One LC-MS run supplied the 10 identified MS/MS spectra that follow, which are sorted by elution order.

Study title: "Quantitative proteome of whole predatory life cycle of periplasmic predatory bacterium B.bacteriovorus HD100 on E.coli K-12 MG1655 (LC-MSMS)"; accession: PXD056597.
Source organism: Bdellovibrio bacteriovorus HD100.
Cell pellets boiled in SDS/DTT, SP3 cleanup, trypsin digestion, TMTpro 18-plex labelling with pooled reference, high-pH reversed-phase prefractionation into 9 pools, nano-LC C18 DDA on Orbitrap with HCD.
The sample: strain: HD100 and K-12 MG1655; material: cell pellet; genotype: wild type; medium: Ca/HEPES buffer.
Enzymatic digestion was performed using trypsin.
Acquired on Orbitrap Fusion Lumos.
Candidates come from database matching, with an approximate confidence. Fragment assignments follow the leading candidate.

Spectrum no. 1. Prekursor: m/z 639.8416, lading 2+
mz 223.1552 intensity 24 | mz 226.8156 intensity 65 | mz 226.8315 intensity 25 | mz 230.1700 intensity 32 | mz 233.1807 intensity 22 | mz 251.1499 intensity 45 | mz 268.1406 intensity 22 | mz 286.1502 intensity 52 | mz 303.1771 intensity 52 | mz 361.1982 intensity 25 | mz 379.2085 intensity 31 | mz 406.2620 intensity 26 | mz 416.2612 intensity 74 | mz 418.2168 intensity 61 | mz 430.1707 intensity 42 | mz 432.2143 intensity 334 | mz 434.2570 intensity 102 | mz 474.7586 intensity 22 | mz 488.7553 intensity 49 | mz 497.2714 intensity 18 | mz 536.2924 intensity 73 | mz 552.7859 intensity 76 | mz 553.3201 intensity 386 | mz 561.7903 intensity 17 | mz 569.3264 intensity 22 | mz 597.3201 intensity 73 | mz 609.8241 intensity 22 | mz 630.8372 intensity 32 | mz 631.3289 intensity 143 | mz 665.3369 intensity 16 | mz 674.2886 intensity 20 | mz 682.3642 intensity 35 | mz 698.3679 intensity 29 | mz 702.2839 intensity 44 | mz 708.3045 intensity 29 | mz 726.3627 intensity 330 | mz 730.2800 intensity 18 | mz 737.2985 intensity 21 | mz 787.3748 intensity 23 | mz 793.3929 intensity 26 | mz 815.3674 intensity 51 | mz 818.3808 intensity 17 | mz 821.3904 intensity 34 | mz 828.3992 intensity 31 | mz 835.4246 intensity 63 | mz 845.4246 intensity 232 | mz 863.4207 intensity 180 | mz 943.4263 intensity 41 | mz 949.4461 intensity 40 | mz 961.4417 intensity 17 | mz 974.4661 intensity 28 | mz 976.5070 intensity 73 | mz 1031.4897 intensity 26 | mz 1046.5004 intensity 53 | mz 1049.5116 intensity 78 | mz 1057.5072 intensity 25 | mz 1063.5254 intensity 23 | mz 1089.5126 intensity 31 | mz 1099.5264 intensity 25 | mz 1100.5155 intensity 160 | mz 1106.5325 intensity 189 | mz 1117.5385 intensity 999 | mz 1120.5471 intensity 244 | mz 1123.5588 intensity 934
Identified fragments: y4 553.3201; b4(2+) 432.2143; b3 726.3627; y6 845.4246; b4 863.4207; prec-NH3(2+) 631.3289; b1 434.2570; b6(2+) 552.7859; y3 416.2612; b2 597.3201; b5 976.5070; y4-NH3 536.2924; a4 835.4246; y2 303.1771; y2-NH3 286.1502; b5(2+) 488.7553; int. YEH 430.1707; y5 682.3642; prec-H2O(2+) 630.8372; y6-NH3 828.3992; int. HLQ 379.2085; a3 698.3679; a1 406.2620; a2 569.3264; y5-NH3 665.3369
Sequence: [+304.2071]-EYEHLQR - firm, 99%
Elemental formula: C50[13C]7H88N14[15N]2O17
Theoretical neutral mass: 1277.6689 Da
Cleavages seen: 6 of 6
Protein's organism: Bdellovibrio bacteriovorus
Precursor neutral mass: 1277.669 Da

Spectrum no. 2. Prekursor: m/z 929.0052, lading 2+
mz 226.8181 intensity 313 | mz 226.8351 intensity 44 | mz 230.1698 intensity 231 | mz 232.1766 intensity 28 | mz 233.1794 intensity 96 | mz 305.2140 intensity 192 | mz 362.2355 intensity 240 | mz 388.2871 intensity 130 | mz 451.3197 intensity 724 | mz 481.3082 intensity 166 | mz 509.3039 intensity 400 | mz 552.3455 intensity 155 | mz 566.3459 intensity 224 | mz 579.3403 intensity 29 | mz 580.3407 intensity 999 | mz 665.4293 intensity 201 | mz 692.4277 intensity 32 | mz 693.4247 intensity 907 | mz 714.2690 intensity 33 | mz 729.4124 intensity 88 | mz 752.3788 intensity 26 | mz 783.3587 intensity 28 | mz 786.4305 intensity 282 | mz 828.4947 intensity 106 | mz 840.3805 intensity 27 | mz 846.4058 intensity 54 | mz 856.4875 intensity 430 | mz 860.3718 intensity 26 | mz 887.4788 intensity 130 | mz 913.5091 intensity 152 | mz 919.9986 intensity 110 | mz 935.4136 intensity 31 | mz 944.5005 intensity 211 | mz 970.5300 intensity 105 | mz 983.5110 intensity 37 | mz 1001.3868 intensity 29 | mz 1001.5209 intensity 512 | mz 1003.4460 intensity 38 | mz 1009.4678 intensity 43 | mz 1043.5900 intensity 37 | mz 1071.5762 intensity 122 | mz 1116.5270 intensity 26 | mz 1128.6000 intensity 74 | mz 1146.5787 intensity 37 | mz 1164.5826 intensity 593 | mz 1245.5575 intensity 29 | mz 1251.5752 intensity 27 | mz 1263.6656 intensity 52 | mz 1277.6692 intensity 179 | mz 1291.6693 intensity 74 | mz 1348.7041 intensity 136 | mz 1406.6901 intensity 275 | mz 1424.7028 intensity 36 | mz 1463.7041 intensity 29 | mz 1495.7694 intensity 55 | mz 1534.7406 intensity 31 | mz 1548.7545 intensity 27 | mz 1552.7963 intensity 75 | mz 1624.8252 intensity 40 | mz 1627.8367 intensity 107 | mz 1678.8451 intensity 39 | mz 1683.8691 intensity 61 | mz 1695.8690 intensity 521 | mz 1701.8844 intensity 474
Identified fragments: b3 580.3407; b4 693.4247; y1 451.3197; y8 1164.5826; y7 1001.5209; b5 856.4875; b2 509.3039; y4 786.4305; b11 1406.6901; b1 362.2355; y2 566.3459; y6 944.5005; a4 665.4293; cleaved tag 305.2140; y9 1277.6692; a2 481.3082; a3 552.3455; b6 913.5091; y10 1348.7041; y5 887.4788; b8 1071.5762; prec-H2O(2+) 919.9986; a5 828.4947; b7 970.5300; y3 729.4124; b10 1291.6693; b9 1128.6000; y11 1495.7694; a10 1263.6656; a8 1043.5900; y8-H2O 1146.5787; y7-H2O 983.5110
Sequence: [+304.2071]-GFAIYGGTGYDK[+304.2071] - firm, 99%
Elemental formula: C74[13C]14H131N15[15N]4O24
Theoretical neutral mass: 1855.9965 Da
Cleavages seen: 11 of 11
Protein's organism: Bdellovibrio bacteriovorus
Precursor neutral mass: 1855.996 Da

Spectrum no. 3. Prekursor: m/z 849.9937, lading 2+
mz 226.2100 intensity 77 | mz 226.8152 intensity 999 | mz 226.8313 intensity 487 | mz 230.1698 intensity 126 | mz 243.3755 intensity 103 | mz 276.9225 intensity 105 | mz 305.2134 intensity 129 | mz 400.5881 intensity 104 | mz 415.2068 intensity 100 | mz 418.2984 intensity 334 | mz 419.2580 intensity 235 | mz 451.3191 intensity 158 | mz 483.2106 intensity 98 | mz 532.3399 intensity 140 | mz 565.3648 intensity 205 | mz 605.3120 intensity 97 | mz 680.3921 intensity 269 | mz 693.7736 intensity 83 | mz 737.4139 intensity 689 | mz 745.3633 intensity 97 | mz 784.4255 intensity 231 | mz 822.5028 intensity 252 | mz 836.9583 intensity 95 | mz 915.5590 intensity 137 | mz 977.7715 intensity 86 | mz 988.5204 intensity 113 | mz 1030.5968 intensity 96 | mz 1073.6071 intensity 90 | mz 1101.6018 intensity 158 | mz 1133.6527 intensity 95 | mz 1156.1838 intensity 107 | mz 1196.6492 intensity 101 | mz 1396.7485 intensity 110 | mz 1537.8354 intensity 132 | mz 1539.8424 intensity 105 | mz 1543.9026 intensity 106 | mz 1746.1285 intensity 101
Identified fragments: b1 419.2580; b4 784.4255; b7 1101.6018; y1 451.3191; b2 532.3399; y5 915.5590; cleaved tag 305.2134; b6 988.5204; y6 1030.5968; a7 1073.6071
Sequence: [+304.2071]-NIHDGFIFK[+304.2071] - firm, 99%
Elemental formula: C68[13C]14H125N15[15N]4O19
Theoretical neutral mass: 1697.9750 Da
Cleavages seen: 7 of 8
Protein's organism: Bdellovibrio bacteriovorus
Precursor neutral mass: 1697.973 Da

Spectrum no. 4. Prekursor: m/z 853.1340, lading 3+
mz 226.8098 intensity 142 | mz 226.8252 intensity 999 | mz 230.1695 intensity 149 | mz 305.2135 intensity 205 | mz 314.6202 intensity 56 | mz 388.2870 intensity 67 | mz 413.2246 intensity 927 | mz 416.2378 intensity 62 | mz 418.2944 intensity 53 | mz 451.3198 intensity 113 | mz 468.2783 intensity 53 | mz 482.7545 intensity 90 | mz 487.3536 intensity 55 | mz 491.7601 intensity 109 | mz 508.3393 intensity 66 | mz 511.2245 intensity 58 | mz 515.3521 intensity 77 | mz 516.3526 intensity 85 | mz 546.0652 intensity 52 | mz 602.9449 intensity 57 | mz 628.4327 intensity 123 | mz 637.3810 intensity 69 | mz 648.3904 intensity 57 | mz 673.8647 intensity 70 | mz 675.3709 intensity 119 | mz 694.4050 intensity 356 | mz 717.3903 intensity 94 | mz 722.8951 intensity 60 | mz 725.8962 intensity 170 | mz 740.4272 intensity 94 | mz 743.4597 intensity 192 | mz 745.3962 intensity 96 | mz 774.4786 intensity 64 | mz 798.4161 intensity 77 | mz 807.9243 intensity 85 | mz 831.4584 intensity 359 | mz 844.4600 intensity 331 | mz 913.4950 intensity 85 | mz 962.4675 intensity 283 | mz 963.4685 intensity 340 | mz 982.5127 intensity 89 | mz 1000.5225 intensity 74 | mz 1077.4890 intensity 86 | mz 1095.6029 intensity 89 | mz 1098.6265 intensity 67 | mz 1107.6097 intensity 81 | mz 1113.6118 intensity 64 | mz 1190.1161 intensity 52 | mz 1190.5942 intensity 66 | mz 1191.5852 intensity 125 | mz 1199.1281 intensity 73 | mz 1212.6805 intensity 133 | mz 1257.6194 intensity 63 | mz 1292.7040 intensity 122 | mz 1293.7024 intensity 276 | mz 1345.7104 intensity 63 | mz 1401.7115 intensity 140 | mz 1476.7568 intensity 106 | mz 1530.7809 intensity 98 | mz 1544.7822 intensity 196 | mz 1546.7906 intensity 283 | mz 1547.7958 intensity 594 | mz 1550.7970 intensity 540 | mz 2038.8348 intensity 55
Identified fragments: y5 831.4584; y4 694.4050; cleaved tag 305.2135; b11(2+) 725.8962; b9 1212.6805; b10(2+) 675.3709; y1 451.3198; b7-H2O 982.5127; b8-H2O 1095.6029; b6 913.4950; y7 1107.6097; b12-H2O(2+) 798.4161; b7 1000.5225; y3 637.3810; y2 508.3393; b8 1113.6118; y9 1345.7104; y5(2+) 416.2378; y10(2+) 722.8951; b1 468.2783
Sequence: [+304.2071]-YTATATSLVHTYLHGEGK[+304.2071] - firm, 99%
Elemental formula: C103[13C]14H183N25[15N]4O34
Theoretical neutral mass: 2556.3833 Da
Cleavages seen: 12 of 17
Protein's organism: Bdellovibrio bacteriovorus
Precursor neutral mass: 2556.380 Da
Looks chimeric with: [+304.2071]-PLLDSFTVDHTR, 2+, precursor 852.96. Ions: y3 413.2246; b2 515.3521; b3 628.4327; b4 743.4597; y8 962.4675; y9 1077.4890; b9 1292.7040

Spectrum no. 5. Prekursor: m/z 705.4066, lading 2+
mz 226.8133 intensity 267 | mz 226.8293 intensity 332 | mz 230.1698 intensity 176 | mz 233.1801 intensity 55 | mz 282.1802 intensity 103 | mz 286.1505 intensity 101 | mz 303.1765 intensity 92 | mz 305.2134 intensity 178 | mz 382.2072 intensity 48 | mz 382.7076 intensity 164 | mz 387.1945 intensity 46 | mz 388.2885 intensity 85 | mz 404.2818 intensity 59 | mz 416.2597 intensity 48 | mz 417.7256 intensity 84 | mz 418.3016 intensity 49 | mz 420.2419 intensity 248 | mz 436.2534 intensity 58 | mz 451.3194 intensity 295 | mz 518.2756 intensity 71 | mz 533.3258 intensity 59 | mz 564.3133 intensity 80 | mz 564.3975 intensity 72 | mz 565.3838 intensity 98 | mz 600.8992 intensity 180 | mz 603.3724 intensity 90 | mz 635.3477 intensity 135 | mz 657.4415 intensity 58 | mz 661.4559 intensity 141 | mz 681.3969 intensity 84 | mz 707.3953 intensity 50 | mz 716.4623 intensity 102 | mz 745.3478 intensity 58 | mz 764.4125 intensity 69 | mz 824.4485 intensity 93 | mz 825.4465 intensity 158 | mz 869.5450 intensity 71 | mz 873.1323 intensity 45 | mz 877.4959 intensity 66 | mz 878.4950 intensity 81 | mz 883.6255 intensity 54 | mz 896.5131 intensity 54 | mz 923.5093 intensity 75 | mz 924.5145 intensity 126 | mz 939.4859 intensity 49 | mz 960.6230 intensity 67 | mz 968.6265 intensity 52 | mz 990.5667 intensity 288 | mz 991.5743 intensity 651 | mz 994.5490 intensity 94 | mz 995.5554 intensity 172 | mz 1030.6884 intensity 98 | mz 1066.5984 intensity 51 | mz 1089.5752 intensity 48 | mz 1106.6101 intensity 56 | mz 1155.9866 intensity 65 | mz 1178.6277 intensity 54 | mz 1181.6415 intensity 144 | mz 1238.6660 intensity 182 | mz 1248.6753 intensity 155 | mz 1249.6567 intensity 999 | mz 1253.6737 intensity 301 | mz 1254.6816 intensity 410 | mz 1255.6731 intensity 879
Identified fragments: y9 990.5667; b1 420.2419; cleaved tag 305.2134; y2-NH3 286.1505; b7 994.5490; b5 824.4485; y2 303.1765; b6 923.5093; y8 877.4959; b2 533.3258; y3 416.2597
Sequence: [+304.2071]-DLFSGVALQR - good, 90%
Elemental formula: C57[13C]7H105N15[15N]2O18
Theoretical neutral mass: 1408.7999 Da
Cleavages seen: 6 of 9
Protein's organism: Bdellovibrio bacteriovorus
Precursor neutral mass: 1408.799 Da

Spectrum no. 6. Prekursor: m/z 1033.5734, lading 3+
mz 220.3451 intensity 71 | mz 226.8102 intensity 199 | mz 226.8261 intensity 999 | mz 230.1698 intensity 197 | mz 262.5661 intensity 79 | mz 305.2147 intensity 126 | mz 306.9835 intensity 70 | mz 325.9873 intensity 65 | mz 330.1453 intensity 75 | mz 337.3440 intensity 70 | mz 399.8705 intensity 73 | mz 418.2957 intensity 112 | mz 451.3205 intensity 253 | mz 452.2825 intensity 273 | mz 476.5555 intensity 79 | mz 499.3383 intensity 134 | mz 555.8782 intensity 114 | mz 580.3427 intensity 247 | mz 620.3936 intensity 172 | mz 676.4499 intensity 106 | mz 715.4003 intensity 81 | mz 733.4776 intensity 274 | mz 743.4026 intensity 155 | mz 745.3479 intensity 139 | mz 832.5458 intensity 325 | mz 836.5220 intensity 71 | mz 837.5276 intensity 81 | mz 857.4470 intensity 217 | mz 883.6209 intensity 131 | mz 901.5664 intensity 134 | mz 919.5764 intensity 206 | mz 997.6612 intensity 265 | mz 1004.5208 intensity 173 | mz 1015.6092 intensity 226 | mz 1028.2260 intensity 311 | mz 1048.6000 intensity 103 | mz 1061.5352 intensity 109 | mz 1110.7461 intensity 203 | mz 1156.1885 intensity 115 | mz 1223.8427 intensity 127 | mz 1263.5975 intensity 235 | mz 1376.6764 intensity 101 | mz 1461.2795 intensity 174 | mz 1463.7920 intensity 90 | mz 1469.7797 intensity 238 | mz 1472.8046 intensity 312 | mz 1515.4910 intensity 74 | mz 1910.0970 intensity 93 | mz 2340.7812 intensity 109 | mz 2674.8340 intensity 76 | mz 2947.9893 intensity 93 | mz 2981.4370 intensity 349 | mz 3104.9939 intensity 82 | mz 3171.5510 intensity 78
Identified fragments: b1 452.2825; y3 997.6612; y1 451.3205; b2 580.3427; b8 1263.5975; b4 857.4470; y4 1110.7461; b5 1004.5208; b3 743.4026; y3(2+) 499.3383; y2 883.6209; y5 1223.8427; cleaved tag 305.2147; y4(2+) 555.8782; b6 1061.5352; y6(2+) 676.4499; b9 1376.6764; a3 715.4003
Sequence: [+304.2071]-FQYNFGSDIQNEQIINK[+304.2071]K[+304.2071] - firm, 99%
Elemental formula: C122[13C]21H223N29[15N]6O40
Theoretical neutral mass: 3097.7018 Da
Cleavages seen: 14 of 17
Protein's organism: Bdellovibrio bacteriovorus
Precursor neutral mass: 3097.698 Da

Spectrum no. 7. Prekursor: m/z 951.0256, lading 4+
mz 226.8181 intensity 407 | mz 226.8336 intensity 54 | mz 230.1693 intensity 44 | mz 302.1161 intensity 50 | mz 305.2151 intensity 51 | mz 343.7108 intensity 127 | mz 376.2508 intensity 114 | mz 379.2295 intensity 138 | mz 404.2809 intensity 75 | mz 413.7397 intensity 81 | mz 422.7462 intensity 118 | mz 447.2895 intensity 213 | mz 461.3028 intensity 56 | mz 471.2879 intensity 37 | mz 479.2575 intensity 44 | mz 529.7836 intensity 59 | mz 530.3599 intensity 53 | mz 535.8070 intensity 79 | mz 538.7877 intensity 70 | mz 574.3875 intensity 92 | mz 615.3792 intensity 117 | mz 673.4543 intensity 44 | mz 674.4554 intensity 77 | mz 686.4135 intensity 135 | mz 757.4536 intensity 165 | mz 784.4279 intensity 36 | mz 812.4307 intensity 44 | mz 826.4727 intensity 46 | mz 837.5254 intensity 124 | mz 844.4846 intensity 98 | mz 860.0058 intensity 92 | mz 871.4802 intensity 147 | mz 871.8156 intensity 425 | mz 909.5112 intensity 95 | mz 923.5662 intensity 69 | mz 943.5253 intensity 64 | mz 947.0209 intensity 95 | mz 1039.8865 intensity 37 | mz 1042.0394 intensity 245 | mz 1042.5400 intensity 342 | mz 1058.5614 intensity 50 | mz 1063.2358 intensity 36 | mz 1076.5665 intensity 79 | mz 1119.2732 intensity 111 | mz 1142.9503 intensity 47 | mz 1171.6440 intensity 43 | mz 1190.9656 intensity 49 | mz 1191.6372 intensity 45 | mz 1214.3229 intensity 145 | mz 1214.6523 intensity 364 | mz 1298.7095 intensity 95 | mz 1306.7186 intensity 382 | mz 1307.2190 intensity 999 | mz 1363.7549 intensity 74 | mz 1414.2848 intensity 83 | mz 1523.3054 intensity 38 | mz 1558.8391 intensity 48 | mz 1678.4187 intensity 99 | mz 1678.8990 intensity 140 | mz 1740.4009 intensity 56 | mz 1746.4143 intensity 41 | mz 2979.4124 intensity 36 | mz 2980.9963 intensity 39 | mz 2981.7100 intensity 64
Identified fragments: y22(2+) isotope 1307.2190; y22(3+) isotope 871.8156; y22(2+) 1306.7186; y20(2+) isotope 1042.5400; y20(2+) 1042.0394; b2 447.2895; b6 757.4536; y22(3+) 871.4802; b5 686.4135; y6(2+) 343.7108; b4 615.3792; b1 376.2508; b7 844.4846; b12(2+) 860.0058; b9 1076.5665; y9(2+) 535.8070; cleaved tag 305.2151; b9-H2O 1058.5614; b7-H2O 826.4727; y16(2+) 812.4307; b10-H2O 1171.6440; y8(2+) 471.2879
Sequence: [+304.2071]-AAPAAASMTIPK[+304.2071]PAYQGPAGAAEERVPMIGIR - good, 90%
Elemental formula: C156[13C]14H280N42[15N]4O47S2
Theoretical neutral mass: 3800.0727 Da
Cleavages seen: 13 of 31
Protein's organism: Bdellovibrio bacteriovorus
Precursor neutral mass: 3800.073 Da

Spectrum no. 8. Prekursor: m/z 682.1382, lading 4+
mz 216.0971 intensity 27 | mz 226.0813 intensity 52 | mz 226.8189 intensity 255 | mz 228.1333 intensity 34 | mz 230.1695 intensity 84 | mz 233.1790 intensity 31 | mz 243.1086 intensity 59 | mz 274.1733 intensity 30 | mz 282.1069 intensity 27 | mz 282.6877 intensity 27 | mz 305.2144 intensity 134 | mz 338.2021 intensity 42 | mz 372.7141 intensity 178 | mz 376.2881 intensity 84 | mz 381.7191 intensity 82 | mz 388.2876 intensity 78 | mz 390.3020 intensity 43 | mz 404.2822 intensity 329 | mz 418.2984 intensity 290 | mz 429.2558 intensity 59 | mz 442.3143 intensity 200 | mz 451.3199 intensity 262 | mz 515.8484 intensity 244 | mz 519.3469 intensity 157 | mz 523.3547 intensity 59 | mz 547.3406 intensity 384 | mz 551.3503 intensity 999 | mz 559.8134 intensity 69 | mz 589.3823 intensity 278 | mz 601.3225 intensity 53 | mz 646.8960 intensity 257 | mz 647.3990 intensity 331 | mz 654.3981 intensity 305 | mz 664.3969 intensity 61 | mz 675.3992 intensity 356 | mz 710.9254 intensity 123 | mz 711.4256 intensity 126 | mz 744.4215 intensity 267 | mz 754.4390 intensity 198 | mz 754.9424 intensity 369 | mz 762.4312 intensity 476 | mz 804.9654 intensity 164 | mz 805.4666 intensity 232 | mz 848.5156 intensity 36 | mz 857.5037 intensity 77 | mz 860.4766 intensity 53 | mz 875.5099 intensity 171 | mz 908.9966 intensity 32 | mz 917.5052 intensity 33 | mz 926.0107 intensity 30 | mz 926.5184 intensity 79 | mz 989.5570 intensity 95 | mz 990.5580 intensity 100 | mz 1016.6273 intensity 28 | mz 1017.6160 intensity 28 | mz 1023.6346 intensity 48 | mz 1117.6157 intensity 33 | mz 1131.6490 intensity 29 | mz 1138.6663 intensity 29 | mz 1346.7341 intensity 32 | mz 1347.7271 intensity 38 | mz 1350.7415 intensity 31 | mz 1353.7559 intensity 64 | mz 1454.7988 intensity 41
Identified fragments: b4 762.4312; b2 547.3406; b3 675.3992; a3 647.3990; b1 418.2984; y4(2+) 589.3823; b4-H2O 744.4215; y1 451.3199; y5(2+) 646.8960; y3(2+) 515.8484; y8(2+) isotope 805.4666; y2(2+) 442.3143; y7(2+) 754.4390; b5 875.5099; y8(2+) 804.9654; a2 519.3469; cleaved tag 305.2144; y6(2+) isotope 711.4256; y6(2+) 710.9254; b6 isotope 990.5580; b6 989.5570; b5-H2O 857.5037; int. NQ 243.1086; y9-NH3(2+) 860.4766; a1 390.3020; int. LN 228.1333; b7 1117.6157; y10-NH3(2+) 917.5052; y10(2+) 926.0107; int. QS 216.0971
Sequence: [+304.2071]-LEQSLNQTSQDFFK[+304.2071]K[+304.2071] - firm, 99%
Elemental formula: C104[13C]21H200N24[15N]6O36
Theoretical neutral mass: 2724.5268 Da
Cleavages seen: 14 of 14
Protein's organism: Bdellovibrio bacteriovorus
Precursor neutral mass: 2724.524 Da

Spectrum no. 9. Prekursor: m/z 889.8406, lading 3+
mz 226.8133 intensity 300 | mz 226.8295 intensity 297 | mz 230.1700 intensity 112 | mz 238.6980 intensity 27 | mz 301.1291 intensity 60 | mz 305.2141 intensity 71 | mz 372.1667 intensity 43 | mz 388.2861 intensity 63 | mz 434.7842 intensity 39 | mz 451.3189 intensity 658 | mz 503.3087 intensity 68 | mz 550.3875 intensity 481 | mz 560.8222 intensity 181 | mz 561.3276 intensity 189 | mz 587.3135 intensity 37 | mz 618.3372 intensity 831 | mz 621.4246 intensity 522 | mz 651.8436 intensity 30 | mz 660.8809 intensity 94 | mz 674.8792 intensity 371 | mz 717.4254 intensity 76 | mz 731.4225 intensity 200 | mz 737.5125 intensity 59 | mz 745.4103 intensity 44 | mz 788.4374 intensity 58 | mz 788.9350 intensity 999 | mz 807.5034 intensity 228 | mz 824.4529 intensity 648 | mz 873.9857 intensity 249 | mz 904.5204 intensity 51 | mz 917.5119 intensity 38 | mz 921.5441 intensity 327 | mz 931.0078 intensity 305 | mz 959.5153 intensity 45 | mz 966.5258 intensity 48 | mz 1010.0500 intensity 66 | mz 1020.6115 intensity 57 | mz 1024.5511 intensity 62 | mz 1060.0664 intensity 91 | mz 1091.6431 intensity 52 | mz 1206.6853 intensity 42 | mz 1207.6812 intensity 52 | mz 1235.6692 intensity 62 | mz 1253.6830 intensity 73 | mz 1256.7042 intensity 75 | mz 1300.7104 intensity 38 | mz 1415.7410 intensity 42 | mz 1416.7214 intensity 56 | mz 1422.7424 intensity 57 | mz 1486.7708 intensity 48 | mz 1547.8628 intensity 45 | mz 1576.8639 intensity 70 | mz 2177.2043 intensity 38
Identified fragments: b8(2+) 788.9350; b5(2+) 618.3372; y1 451.3189; b9(2+) 824.4529; y3 621.4246; y2 550.3875; b6(2+) 674.8792; y5 921.5441; b11(2+) 931.0078; b10(2+) 873.9857; y4 807.5034; b7(2+) 731.4225; b4(2+) isotope 561.3276; b4(2+) 560.8222; cleaved tag 305.2141; b8 1576.8639; b3(2+) 503.3087; b5 1235.6692; int. NW 301.1291; b1 737.5125; y6 1020.6115; y7 1091.6431; y8 isotope 1207.6812; y5-NH3 904.5204; y11 1547.8628; int. NWA 372.1667; y8 1206.6853; b2(2+) 434.7842
Sequence: [+304.2071]-K[+304.2071]MHDDLIDAVNWAVK[+304.2071] - firm, 99%
Elemental formula: C102[13C]21H198N24[15N]6O32S
Theoretical neutral mass: 2666.5036 Da
Cleavages seen: 14 of 14
Protein's organism: Bdellovibrio bacteriovorus
Precursor neutral mass: 2666.500 Da

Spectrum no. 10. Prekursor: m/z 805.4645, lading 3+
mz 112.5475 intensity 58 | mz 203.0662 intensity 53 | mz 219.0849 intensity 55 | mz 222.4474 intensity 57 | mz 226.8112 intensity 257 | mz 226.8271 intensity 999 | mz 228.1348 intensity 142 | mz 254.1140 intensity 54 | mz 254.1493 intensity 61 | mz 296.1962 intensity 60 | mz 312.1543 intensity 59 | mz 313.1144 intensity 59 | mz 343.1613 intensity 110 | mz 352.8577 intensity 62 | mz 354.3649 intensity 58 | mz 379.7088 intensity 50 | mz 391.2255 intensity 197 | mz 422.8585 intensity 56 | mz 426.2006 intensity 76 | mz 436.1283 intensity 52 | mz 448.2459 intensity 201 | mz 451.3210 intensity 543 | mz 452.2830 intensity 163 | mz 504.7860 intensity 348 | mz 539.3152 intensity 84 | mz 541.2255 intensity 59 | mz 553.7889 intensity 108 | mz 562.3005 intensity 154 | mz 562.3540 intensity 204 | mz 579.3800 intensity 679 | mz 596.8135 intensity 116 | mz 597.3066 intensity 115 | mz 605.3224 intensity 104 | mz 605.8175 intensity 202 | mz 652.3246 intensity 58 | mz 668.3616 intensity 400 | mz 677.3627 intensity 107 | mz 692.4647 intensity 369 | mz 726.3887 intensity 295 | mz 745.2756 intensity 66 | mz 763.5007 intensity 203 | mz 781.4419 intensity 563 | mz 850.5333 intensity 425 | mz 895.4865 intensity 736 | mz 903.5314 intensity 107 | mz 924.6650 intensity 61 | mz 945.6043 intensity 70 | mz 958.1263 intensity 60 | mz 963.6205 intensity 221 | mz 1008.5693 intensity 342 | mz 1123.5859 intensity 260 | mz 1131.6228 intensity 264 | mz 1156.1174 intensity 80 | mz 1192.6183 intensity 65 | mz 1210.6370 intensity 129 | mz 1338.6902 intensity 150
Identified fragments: b5 895.4865; y2 579.3800; b4 781.4419; y1 451.3210; y5 850.5333; b3 668.3616; y3 692.4647; b6 1008.5693; y6 963.6205; y2-NH3 562.3540; y4 763.5007; b1 452.2830; b9 1338.6902; int. LN 228.1348; b8 1210.6370; int. NLD 343.1613; b2 539.3152; y6-H2O 945.6043; b8-H2O 1192.6183; int. DS 203.0662
Sequence: [+304.2071]-FSELNLDSQLLSAIQK[+304.2071] - firm, 99%
Elemental formula: C96[13C]14H182N22[15N]4O33
Theoretical neutral mass: 2413.3714 Da
Cleavages seen: 14 of 15
Protein's organism: Bdellovibrio bacteriovorus
Precursor neutral mass: 2413.372 Da